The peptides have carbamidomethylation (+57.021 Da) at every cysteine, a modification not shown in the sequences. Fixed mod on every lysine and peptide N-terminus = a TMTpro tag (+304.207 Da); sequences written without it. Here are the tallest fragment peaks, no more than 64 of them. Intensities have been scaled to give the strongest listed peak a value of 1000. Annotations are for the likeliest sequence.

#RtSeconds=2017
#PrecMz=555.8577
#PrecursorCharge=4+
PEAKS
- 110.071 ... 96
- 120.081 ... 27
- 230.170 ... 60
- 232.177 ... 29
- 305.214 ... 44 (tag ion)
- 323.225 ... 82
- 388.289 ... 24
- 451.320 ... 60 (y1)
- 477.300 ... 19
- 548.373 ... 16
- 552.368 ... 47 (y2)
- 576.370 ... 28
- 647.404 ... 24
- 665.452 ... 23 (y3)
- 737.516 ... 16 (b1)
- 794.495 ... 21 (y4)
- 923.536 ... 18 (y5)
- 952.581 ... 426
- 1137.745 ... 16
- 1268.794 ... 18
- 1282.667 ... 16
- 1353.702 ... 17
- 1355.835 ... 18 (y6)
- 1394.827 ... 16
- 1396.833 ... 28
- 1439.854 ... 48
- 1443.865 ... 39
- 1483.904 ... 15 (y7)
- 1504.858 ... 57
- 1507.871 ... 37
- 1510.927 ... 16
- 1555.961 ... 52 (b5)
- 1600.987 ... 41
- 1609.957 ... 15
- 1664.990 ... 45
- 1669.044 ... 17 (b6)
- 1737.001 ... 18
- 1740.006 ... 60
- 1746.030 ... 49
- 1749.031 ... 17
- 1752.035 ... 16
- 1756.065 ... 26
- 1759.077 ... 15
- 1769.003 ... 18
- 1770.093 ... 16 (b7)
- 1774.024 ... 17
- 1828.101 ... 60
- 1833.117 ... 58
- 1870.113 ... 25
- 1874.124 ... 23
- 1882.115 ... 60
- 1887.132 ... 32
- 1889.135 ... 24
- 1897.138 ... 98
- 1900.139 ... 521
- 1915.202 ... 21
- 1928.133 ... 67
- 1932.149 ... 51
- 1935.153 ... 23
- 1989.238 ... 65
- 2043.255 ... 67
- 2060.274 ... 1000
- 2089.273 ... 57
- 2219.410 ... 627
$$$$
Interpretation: KQKEEITK 90%
Modified residues: only the fixed ones
Elemental formula: C75[13C]28H178N16[15N]8O27
Intensity explained: 7%
Bonds covered: 7 of 7
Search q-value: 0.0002
From protein: Coiled-coil domain-containing protein 22 (Ccdc22, P86182)
Residues: 506-513

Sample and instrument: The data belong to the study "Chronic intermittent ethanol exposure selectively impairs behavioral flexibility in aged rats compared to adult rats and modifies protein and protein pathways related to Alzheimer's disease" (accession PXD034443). The sample was prepared from Rattus norvegicus. Sample details: material: hippocampus; time: aged (70 weeks old at start); tmt mix: ethanol gavage and water gavage rats; fraction: 14. Protease for the digest: trypsin. Instrument | Q Exactive HF.